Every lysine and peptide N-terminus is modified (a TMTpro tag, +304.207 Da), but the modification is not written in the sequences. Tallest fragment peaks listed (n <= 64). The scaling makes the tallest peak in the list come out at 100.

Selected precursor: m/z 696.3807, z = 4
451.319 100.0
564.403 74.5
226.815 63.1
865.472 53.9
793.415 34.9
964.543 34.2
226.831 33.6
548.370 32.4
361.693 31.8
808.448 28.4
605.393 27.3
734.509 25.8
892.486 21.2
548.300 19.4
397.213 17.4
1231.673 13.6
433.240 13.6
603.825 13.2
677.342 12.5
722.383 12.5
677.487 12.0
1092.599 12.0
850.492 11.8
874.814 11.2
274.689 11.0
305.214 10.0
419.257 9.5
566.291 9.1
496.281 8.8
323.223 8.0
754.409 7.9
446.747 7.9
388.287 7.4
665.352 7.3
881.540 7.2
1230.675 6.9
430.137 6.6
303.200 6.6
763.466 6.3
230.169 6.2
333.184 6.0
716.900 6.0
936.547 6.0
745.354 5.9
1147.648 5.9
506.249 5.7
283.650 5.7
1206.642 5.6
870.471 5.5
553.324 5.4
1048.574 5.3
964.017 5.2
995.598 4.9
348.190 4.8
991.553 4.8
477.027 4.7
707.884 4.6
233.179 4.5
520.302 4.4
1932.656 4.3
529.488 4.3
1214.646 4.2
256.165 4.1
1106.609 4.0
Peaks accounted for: 256.165 = int. VVG | 274.689 = y2^2 | 303.200 = y3^2 | 305.214 = intact tag | 419.257 = b1 | 451.319 = y1 | 548.370 = y2 | 566.291 = b2 | 605.393 = y3 | 665.352 = b3 | 722.383 = b4 | 754.409 = y13^2 | 763.466 = y5 | 793.415 = b5 | 850.492 = y6 | 892.486 = b6 | 991.553 = b7 | 1048.574 = b8 | 1147.648 = b9
Matches: {"NM[Oxidation]VGAVVGVQPFGGEGLSGTGPK": 0.99}
Modifications: oxidation on M2
Elemental formula: C110[13C]14H202N28[15N]4O37S
Intensity explained: 34%
Bonds covered: 15 of 22
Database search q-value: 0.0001
Order not fixed by the main ion series: P11-L17, G19-T20

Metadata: Enzyme used for proteolysis: trypsin. These spectra were measured on Orbitrap Fusion Lumos.